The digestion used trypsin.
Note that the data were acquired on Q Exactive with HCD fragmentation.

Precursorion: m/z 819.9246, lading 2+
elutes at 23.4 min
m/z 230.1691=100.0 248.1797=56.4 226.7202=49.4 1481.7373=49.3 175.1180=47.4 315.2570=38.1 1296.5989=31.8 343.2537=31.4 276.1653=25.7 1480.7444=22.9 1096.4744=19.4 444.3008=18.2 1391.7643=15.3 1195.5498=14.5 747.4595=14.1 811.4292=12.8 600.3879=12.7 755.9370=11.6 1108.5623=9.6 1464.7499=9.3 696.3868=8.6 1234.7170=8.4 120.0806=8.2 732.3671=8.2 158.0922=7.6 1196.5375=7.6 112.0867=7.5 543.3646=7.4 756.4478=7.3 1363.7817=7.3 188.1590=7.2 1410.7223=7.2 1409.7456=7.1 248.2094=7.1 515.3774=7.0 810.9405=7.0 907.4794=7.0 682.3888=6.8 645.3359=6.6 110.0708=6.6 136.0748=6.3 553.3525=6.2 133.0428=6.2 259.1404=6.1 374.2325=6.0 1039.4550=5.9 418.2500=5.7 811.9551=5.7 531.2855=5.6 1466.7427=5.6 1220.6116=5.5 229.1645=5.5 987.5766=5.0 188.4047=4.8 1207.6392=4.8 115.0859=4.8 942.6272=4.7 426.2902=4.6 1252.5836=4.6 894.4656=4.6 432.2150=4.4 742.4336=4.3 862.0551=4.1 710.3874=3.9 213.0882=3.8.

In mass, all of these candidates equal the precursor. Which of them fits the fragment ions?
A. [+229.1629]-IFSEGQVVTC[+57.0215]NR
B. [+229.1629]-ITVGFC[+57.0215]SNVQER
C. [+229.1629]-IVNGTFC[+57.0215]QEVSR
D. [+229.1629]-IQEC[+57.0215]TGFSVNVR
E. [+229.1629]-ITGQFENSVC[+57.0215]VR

Answer: B ([+229.1629]-ITVGFC[+57.0215]SNVQER).

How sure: firm, 99%
Peak identities: y1+ at 175.1180, y3+ at 432.2150, y4+ at 531.2855, y5+ at 645.3359, y6+ at 732.3671, y8+ at 1039.4550, y9+ at 1096.4744, y10+ at 1195.5498, y11+ at 1296.5989, b1+ at 343.2537, b2+ at 444.3008, b3+ at 543.3646, b4+ at 600.3879, b5+ at 747.4595, b6+ at 907.4794, b8+ at 1108.5623, b9+ at 1207.6392, b11+ at 1464.7499, y1-NH3+ at 158.0922, b2-H2O+ at 426.2902, a1+ at 315.2570, a3+ at 515.3774, parent-H2O++ at 810.9405, parent-NH3++ at 811.4292, imm(R-NH3) at 112.0867, imm(F) at 120.0806, imm(C(cam)) at 133.0428, tag ion at 230.1691, y10+ 13C at 1196.5375